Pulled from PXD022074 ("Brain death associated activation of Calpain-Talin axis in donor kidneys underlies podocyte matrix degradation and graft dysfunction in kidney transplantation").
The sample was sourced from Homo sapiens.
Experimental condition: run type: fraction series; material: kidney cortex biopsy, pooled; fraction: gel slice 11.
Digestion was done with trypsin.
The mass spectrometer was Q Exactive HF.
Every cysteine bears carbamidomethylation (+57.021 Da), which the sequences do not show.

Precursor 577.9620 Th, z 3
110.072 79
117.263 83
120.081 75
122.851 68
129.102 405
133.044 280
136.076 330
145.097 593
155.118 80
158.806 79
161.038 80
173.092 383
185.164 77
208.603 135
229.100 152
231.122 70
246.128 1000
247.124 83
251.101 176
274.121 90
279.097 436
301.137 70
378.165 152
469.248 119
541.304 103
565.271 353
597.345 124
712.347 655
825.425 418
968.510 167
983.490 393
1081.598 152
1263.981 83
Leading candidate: CLDYVLEELKHNAK
Posterior probability: 90%
Calculated monoisotopic mass: 1730.8662 Da
Precursor error: -1.1 ppm
Intensity explained: 40%
Cleavages seen: 5 of 13
Protein match: Proline dehydrogenase 1, mitochondrial (PRODH, O43272)
Residues: 477-490
Precursor neutral mass: 1730.864 Da
Residues the ladder does not order: C1-L2, D3-V5, E7-L9, H11-K14
Peak identities:
110.07: H immonium
129.10: y1-H2O
133.04: a1
136.08: Y immonium
246.13: a2
274.12: b2
378.17: int(DYV)
469.25: y4
541.30: y9 2+
597.35: y5
968.51: y8
1081.60: y9